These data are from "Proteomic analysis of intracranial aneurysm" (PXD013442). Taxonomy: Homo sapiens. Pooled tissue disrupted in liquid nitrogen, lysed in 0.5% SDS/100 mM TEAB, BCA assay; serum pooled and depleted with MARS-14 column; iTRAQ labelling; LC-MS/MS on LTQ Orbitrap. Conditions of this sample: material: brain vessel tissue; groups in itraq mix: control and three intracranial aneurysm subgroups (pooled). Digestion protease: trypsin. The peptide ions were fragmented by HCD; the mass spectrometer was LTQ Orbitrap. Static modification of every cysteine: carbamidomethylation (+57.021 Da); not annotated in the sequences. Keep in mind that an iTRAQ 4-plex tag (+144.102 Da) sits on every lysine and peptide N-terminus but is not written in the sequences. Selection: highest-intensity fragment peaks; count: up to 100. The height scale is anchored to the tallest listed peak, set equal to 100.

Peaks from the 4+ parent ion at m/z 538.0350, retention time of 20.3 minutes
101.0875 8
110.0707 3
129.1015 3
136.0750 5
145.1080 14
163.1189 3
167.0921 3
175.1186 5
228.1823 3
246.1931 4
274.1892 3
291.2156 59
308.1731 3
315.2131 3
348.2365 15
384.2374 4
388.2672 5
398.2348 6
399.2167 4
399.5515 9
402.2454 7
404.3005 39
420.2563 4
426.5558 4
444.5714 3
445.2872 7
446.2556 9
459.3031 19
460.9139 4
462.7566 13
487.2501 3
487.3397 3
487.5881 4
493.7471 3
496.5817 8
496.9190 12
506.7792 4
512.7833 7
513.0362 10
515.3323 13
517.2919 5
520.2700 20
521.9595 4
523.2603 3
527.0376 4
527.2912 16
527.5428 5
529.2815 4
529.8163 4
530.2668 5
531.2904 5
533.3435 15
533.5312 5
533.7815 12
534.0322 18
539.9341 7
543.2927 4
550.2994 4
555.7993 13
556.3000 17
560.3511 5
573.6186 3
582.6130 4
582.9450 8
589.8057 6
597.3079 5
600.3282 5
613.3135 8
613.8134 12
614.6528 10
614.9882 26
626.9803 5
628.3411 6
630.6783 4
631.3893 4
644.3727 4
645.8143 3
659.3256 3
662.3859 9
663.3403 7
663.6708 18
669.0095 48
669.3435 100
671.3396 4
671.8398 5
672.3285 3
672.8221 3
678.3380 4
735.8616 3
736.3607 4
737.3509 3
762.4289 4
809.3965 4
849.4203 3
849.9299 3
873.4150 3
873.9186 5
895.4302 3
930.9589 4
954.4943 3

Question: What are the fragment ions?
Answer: 291.22 y1 +K; 404.30 y2 +I; 533.34 y3 +E; 662.39 y4 +E; 954.49 y6 +YE; 555.80 y7^2 +R; 613.31 y8^2 +D; 614.65 y12^3; 308.17 b1 +Y; 523.26 b3 +SQ; 398.23 b4^2 +K; 462.76 b5^2 +E; 520.27 b6^2 +D; 399.22 b7^3 +R; 496.58 b9^3 +YE; 873.42 b11^2 +EE; 582.61 b11^3; 274.19 y1-NH3; 515.33 y3-H2O; 644.37 y4-H2O; 589.81 b7-NH3^2; 671.34 b8-NH3^2; 735.86 b9-NH3^2; 533.53 prec-H2O^4; 533.78 prec-NH3^4; 136.08 immonium Y; 145.11 whole tag; 496.92 b9^3 M+1; 534.03 prec-NH3^4 M+1; 556.30 y7^2 M+1; 613.81 y8^2 M+1; 671.84 b8-NH3^2 M+1; 736.36 b9-NH3^2 M+1; 873.92 b11^2 M+1

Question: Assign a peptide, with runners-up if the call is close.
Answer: YSQKEDRYEEEIK (firm)

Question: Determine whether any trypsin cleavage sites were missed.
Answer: missed=2; after K4 and R7.

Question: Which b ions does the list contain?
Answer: b1, b3, b4, b5, b6, b7, b9 and b11.

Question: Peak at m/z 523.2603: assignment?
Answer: The peak at m/z 523.2603 is assigned to b3, which represents the first 3 residues (YSQ), charge 1+.